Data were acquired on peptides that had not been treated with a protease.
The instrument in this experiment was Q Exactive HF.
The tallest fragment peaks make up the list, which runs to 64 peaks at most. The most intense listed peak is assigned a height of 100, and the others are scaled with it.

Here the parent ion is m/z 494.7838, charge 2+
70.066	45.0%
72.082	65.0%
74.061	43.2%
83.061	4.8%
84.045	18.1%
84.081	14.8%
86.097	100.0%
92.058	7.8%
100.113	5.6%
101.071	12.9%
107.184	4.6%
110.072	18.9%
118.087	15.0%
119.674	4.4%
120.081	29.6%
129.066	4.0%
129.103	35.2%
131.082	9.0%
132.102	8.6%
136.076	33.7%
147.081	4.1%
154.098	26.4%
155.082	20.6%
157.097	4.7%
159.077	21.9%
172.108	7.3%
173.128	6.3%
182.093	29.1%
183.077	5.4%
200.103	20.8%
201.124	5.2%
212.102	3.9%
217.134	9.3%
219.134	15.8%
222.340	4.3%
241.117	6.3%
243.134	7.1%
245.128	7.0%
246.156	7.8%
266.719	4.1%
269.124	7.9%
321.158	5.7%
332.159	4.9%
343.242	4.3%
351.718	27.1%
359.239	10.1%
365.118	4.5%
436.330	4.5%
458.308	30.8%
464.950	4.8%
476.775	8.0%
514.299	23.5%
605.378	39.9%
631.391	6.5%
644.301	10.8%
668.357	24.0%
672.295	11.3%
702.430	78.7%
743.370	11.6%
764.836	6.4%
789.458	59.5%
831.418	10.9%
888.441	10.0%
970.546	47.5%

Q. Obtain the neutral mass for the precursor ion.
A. Evaluating 2 × (m/z − 1.00728) gives 987.553 Da.

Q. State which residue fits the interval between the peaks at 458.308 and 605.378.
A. The step is 147.070; phenylalanine (F) has residue mass 147.068 and matches it.

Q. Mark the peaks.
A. Imm-L/I 86.097; y6 702.430; Imm-V 72.082; y7 789.458; Imm-P 70.066; y5 605.378; y4 458.308; Imm-F 120.081; b2-H2O 182.093; y6++ 351.718; int. AS 159.077; b2 200.103; Imm-Q-NH3 84.045; a1 101.071; y3 359.239; int. PF-CO 217.134; int. AS-CO 131.082; b3-H2O 269.124; y2 246.156; a2 172.108; int. PF 245.128; b2-NH3 183.077; int. SPF 332.159

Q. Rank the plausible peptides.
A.
1. QASPFVLRA (secure, 99%)